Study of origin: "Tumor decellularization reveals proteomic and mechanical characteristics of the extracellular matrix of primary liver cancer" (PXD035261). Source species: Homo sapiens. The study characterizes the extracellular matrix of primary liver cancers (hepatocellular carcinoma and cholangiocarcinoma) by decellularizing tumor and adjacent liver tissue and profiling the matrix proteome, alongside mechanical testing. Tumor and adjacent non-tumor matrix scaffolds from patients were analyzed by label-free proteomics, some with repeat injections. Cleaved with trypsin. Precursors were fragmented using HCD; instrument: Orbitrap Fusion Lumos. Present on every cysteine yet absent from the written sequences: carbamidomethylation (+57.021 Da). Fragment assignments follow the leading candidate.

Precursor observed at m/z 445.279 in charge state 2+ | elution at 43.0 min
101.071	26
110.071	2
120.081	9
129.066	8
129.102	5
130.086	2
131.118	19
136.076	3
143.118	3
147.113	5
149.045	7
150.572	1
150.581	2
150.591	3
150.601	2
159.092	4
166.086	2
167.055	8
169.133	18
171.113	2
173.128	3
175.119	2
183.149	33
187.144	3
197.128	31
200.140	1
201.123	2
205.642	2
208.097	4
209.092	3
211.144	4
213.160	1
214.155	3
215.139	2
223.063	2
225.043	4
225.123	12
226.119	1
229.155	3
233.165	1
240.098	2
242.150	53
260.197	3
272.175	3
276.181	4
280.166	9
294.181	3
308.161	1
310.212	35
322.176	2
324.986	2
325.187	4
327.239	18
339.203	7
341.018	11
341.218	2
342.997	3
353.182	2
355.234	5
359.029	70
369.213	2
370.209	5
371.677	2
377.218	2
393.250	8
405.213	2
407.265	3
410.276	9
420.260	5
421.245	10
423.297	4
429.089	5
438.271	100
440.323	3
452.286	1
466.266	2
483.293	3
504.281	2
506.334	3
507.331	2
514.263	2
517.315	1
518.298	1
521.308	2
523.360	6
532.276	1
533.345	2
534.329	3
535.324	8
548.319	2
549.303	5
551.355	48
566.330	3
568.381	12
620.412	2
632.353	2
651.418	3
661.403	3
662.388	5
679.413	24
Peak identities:
147.113 → y1 +K
260.197 → y2 +L
407.265 → y3 +F
535.324 → y5 +GA
171.113 → b2 +LG
242.150 → b3 +A
355.234 → b4 +I
483.293 → b6 +GA
129.102 → y1-H2O
130.086 → y1-NH3
518.298 → y5-NH3
143.118 → a2
214.155 → a3
327.239 → a4
120.081 → F immonium
Sequence: LGAIGAFLK, probability 70%